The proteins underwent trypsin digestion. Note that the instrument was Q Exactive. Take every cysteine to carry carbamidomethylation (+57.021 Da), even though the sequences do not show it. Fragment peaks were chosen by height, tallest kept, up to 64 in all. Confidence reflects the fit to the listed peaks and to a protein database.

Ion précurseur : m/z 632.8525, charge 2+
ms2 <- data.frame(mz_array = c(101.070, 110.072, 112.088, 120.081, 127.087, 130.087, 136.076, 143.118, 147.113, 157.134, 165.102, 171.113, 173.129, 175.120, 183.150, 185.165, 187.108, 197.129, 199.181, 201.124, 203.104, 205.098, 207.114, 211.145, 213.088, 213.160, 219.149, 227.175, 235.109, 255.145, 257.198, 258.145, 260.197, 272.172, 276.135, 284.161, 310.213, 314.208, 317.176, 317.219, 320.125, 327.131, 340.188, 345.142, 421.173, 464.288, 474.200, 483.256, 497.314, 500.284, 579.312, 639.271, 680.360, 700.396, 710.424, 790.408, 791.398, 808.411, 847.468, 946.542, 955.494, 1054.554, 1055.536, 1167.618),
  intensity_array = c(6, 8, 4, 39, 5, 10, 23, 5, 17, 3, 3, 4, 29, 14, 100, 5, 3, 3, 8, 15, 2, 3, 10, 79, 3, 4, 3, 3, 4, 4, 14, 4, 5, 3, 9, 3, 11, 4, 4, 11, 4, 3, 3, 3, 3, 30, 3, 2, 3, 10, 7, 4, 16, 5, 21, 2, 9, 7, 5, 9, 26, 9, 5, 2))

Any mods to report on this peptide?
No, nothing to report.

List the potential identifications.
PLVFQTDFGLK
Confidence in the match: 0.99

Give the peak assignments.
[(101.070, "Imm-Q"), (120.081, "Imm-F"), (130.087, "y1-NH3"), (143.118, "internal GL-CO"), (147.113, "y1"), (171.113, "internal GL"), (183.150, "a2"), (185.165, "internal LV-CO"), (205.098, "internal FG"), (211.145, "b2"), (213.160, "internal LV"), (260.197, "y2"), (276.135, "internal FQ"), (310.213, "b3"), (317.219, "y3"), (320.125, "internal DFG"), (327.131, "internal QTD-H2O"), (345.142, "internal QTD"), (421.173, "internal TDFG"), (464.288, "y4"), (579.312, "y5"), (680.360, "y6"), (790.408, "y7-H2O"), (791.398, "y7-NH3"), (808.411, "y7"), (955.494, "y8"), (1054.554, "y9")]

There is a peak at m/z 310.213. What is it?
m/z 310.213, ion b3, the first 3 residues (PLV), charge 1+.

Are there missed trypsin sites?
None.